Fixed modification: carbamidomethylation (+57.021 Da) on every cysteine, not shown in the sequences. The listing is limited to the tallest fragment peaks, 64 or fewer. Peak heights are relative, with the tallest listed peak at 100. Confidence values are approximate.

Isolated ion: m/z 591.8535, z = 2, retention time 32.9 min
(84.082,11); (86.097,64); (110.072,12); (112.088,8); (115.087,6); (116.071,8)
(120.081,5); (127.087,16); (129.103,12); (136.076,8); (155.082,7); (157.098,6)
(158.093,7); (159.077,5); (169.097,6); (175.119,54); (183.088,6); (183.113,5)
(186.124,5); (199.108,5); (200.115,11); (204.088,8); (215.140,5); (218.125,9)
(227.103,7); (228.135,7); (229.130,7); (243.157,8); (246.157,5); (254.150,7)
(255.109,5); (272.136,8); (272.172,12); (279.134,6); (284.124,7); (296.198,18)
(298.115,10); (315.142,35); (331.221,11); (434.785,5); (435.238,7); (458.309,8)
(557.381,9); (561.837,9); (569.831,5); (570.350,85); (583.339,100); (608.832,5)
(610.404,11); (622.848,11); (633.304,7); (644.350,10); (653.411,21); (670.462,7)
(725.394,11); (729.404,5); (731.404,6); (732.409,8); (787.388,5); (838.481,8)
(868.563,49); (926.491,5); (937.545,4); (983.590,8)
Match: [Carbamyl]-RDPTLVIVAR (highly likely)
Modified residues: carbamylation on the N-terminus | Intensity explained: 50% | Bond coverage: 8 of 9 | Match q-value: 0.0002 | Protein's organism: Candidatus Nitrospira | Neutral mass: 1181.692 Da
Peaks accounted for: 86.097 [imm(L/I)], 112.088 [imm(R-NH3)], 158.093 [y1-NH3], 175.119 [y1], 199.108 [internal PT], 200.115 [b1], 215.140 [internal TL], 229.130 [y2-NH3], 246.157 [y2], 298.115 [b2-NH3], 315.142 [b2], 434.785 [y8 2+], 458.309 [y4], 557.381 [y5], 583.339 [prec-NH3 2+], 670.462 [y6], 725.394 [b6], 838.481 [b7], 868.563 [y8], 937.545 [b8], 983.590 [y9]

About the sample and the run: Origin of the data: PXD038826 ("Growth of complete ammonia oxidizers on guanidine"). Origin (species): Candidatus Nitrospira inopinata. Protein cleavage by trypsin. Data were collected with HCD fragmentation on Q Exactive HF.